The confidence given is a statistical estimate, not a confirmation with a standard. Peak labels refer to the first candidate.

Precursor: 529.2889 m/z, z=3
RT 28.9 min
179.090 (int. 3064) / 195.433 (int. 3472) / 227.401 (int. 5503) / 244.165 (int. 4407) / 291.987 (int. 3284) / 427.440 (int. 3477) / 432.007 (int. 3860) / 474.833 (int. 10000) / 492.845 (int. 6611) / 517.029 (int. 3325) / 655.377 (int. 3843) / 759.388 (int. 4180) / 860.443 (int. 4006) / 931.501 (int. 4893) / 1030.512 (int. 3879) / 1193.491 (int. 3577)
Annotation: y2 244.165, y7 759.388, y8 860.443, b6 655.377
Proposed peptides:
#1 LKEANVATSDQGKPK - strong
PTMs: none | Molecular formula: C67H116N20O24 | Calculated monoisotopic mass: 1584.8471 Da | Intensity explained: 23% | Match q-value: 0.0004 | Protein: Choline binding protein A (cbpA, A0A0H2ZLS0) | Protein's organism: Streptococcus pneumoniae | Neutral mass: 1584.845 Da | Order not shown by the fragments: L1-V6, S9-K13, P14-K15

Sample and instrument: Biological source: Streptococcus pneumoniae D39. Conditions of this sample: strain: D39; material: cell lysate; medium: C+Y medium; time: exponential phase (OD600 0.2); extract: GFP-Trap pull-down. The digestion used trypsin. Note that the instrument was Orbitrap Exploris 480.